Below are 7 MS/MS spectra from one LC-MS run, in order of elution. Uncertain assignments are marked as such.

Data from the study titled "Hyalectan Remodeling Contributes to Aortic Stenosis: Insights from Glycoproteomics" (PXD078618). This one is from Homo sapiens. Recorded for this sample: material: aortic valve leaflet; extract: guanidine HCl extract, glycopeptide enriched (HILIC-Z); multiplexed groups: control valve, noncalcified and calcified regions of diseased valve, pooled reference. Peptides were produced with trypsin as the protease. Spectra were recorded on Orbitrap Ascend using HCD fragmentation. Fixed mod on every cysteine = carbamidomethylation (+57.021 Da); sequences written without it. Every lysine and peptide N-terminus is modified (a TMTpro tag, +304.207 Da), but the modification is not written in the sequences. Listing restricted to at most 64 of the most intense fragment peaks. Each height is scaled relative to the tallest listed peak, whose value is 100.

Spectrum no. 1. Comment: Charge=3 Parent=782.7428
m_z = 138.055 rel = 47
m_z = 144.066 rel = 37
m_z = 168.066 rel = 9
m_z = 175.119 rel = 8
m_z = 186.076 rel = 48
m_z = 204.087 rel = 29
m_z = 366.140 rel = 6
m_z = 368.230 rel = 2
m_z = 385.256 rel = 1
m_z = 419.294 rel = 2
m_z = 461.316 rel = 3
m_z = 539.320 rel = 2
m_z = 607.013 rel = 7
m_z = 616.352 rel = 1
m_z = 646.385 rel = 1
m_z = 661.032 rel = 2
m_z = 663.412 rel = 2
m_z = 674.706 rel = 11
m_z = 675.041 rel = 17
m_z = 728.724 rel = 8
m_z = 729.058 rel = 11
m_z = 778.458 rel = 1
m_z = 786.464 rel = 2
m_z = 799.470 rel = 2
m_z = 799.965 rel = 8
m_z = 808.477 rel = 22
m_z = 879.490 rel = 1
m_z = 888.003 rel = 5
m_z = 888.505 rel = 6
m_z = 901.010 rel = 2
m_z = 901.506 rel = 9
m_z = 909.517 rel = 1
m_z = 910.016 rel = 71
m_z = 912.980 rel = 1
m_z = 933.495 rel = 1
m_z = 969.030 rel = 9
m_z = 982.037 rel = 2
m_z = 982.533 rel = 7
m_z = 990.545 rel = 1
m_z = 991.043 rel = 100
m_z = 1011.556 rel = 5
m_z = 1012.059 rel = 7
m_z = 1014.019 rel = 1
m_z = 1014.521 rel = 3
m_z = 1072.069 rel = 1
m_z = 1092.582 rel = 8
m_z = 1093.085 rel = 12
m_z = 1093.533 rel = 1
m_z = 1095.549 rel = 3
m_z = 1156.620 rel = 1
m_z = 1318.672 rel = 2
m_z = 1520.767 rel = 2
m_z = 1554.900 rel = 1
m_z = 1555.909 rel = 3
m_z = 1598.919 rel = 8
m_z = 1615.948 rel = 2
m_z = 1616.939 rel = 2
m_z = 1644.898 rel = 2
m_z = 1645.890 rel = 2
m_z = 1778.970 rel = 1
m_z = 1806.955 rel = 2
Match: unidentified
Neutral mass: 2345.207 Da

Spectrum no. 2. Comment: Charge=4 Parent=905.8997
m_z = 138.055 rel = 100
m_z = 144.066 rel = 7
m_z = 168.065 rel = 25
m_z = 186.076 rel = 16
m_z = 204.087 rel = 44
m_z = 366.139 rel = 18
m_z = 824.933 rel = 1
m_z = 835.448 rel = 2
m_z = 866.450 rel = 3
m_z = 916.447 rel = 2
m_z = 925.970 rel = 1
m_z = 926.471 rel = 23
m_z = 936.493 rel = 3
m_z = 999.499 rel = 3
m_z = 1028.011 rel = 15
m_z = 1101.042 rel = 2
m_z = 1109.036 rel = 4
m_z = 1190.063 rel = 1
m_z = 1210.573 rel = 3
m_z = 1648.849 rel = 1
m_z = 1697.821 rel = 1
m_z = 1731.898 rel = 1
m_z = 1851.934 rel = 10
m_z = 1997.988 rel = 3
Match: no confident match
Neutral mass: 3619.570 Da

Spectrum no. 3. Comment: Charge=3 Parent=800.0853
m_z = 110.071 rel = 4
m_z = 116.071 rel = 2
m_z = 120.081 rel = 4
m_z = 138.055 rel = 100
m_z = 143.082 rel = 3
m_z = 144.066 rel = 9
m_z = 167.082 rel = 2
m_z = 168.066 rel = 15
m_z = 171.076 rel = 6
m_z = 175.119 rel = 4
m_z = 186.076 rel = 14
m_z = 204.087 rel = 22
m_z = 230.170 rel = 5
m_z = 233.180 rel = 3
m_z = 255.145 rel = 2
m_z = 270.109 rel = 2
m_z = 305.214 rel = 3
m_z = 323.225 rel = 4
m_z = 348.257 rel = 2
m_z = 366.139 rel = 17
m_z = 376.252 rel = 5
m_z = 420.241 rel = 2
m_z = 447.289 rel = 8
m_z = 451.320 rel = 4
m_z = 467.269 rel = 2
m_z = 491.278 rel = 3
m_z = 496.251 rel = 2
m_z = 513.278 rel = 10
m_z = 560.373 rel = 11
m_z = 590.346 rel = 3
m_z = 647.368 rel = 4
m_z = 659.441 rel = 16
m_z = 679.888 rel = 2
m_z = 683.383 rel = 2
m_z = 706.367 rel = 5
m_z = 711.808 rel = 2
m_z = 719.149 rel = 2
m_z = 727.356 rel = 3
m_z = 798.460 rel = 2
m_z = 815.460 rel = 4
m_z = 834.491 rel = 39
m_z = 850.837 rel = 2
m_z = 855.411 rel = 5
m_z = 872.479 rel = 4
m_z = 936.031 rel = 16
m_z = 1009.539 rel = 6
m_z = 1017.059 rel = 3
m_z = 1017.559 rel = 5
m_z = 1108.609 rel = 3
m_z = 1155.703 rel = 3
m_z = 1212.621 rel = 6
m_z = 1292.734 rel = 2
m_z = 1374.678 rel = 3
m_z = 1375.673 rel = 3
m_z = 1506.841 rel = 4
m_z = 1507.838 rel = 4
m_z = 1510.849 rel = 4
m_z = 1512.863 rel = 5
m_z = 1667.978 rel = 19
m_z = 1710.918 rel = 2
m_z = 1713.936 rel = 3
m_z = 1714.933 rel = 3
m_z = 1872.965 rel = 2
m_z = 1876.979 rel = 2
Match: AALVPTQAVPGSPR + O-linked sugar of composition HexNAc2Hex2 (+730.264 Da) (site open) (probable)
Neutral mass: 2397.234 Da
Fragment ions: 138.06 -> oxonium HexNAc fragment, 144.07 -> oxonium HexNAc fragment, 168.07 -> oxonium HexNAc-2H2O, 175.12 -> y1, 186.08 -> oxonium HexNAc-H2O, 204.09 -> oxonium HexNAc, 255.15 -> y2-17, 305.21 -> tag ion, 348.26 -> a1, 366.14 -> oxonium HexHexNAc, 376.25 -> b1, 447.29 -> b2, 496.25 -> y5-17, 513.28 -> y5, 560.37 -> b3, 659.44 -> b4, 683.38 -> y7, 834.49 -> Y0^2, 936.03 -> Y1^2, 1009.54 -> y10, 1108.61 -> y11, 1155.70 -> b9, 1292.73 -> y13, 1667.98 -> Y0

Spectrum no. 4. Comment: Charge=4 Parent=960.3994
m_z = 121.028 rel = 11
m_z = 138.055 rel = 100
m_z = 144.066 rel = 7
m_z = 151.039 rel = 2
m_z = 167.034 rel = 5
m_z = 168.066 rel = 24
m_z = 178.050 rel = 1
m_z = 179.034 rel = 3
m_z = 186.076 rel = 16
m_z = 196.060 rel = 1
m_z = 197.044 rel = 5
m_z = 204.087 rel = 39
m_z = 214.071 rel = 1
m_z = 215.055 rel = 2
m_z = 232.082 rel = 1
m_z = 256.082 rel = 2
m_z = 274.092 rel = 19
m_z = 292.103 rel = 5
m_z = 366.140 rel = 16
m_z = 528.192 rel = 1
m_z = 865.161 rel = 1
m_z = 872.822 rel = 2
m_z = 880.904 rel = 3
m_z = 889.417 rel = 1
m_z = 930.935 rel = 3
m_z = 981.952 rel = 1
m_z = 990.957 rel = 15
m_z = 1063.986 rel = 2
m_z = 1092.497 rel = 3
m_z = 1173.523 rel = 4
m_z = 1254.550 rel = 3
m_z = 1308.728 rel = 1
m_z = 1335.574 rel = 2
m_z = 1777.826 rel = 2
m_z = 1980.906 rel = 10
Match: unassigned
Neutral mass: 3837.568 Da

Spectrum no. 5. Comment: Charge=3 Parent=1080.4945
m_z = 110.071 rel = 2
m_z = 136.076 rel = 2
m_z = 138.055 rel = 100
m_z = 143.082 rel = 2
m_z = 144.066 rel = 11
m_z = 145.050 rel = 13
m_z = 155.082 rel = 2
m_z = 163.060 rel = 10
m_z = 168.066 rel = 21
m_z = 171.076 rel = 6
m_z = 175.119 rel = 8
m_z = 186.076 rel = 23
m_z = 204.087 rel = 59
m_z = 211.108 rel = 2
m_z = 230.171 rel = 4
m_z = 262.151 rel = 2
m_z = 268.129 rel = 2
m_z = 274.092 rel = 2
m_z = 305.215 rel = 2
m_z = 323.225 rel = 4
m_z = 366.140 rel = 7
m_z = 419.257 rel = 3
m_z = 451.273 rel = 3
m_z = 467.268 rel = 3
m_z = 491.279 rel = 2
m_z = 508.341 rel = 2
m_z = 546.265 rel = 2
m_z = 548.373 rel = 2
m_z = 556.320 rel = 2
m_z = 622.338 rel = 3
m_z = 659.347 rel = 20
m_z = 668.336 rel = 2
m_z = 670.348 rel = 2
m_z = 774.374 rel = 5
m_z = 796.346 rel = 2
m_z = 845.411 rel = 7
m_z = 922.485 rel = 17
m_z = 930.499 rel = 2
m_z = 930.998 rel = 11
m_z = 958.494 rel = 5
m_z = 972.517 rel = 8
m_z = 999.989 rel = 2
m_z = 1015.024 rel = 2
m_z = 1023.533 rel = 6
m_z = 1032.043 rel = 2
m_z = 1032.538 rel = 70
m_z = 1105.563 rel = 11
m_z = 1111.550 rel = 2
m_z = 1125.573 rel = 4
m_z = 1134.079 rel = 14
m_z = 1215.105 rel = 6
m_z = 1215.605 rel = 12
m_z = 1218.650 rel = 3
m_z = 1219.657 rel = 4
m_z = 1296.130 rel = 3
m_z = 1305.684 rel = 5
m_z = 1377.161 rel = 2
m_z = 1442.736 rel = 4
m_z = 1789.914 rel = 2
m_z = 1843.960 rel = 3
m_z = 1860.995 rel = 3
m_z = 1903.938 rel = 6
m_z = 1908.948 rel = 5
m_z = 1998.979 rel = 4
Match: NHSIFLADINQER carrying about 1378 Da of N-glycan of unsettled composition (probable)
Neutral mass: 3238.462 Da
Fragment ions: 110.07 -> Imm-H, 138.06 -> oxonium HexNAc fragment, 144.07 -> oxonium HexNAc fragment, 168.07 -> oxonium HexNAc-2H2O, 175.12 -> y1, 186.08 -> oxonium HexNAc-H2O, 204.09 -> oxonium HexNAc, 305.22 -> tag ion, 366.14 -> oxonium HexHexNAc, 419.26 -> b1, 546.27 -> y4, 556.32 -> b2, 659.35 -> y5, 774.37 -> y6, 845.41 -> y7, 931.00 -> Y0^2, 958.49 -> y8, 1032.54 -> Y1^2, 1105.56 -> y9, 1134.08 -> Y2^2, 1215.11 -> Y3^2, 1215.61 -> Y3^2 M+1, 1218.65 -> y10, 1296.13 -> Y4^2, 1305.68 -> y11, 1377.16 -> Y5^2, 1442.74 -> y12, 1861.00 -> Y0

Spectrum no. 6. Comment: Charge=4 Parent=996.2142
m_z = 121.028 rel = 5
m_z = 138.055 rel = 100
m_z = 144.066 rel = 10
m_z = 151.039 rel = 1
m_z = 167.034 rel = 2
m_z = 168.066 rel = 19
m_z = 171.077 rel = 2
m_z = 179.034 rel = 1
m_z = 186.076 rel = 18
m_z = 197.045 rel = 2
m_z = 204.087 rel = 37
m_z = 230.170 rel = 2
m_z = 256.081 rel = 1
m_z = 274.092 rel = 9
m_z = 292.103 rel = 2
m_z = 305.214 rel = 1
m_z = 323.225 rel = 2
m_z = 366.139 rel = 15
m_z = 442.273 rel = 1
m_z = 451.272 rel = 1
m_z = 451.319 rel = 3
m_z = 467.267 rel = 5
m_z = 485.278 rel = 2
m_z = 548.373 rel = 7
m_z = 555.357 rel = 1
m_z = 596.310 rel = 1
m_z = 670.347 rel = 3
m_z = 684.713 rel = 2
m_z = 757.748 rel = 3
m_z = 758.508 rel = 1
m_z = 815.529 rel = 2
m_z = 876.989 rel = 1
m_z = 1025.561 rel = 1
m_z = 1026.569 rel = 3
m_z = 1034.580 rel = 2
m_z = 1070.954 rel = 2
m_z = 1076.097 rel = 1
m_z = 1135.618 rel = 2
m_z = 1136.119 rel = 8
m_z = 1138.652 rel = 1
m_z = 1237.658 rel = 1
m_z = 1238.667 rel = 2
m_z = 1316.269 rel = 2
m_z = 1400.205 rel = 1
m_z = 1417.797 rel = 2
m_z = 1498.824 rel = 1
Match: no peptide assigned
Neutral mass: 3980.828 Da

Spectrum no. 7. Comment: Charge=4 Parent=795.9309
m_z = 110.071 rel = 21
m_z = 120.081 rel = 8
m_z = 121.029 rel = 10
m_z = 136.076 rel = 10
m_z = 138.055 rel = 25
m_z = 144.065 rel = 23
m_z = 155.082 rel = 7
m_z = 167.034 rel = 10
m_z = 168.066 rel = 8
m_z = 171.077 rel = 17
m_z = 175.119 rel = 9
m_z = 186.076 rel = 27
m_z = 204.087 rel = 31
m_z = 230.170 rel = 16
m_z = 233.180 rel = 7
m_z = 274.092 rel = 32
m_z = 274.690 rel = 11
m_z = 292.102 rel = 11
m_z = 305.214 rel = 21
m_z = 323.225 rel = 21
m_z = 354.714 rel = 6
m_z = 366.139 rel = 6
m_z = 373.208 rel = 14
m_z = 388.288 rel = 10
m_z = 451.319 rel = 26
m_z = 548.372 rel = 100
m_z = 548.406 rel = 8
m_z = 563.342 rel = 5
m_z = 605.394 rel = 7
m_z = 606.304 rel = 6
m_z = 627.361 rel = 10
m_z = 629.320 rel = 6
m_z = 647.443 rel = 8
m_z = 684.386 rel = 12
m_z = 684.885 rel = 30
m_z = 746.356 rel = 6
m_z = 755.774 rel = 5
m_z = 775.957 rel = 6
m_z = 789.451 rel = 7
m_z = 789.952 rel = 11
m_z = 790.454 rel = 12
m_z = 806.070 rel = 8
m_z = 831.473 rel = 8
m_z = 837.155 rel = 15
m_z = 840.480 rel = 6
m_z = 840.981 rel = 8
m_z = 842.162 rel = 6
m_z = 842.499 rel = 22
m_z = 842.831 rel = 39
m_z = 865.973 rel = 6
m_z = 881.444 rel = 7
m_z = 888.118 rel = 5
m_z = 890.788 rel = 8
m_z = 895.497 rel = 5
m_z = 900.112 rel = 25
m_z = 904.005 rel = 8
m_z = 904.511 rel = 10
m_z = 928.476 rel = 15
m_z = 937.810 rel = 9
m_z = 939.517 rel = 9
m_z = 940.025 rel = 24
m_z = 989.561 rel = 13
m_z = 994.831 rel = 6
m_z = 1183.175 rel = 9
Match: CVQKENPLT[Glycan:O-HexNAc1Hex1NeuAc1]QAVPK (probable)
Theoretical neutral mass: 3179.6941 Da
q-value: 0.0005
From protein: Complement component C7 (C7, P10643)
Neutral mass: 3179.694 Da
Fragment ions: 138.06 -> oxonium HexNAc fragment, 144.07 -> oxonium HexNAc fragment, 168.07 -> oxonium HexNAc-2H2O, 186.08 -> oxonium HexNAc-H2O, 204.09 -> oxonium HexNAc, 274.09 -> oxonium NeuAc-H2O, 274.69 -> y2^2, 292.10 -> oxonium NeuAc, 305.21 -> tag ion, 366.14 -> oxonium HexHexNAc, 451.32 -> y1, 548.37 -> y2, 627.36 -> b5^2, 647.44 -> y3, 684.39 -> b6^2, 789.45 -> b8^2, 789.95 -> b8^2 M+1, 790.45 -> b8^2 M+2, 842.16 -> Y0^3, 895.50 -> b10-17^2, 904.01 -> b10^2, 904.51 -> b10^2 M+1, 939.52 -> b11^2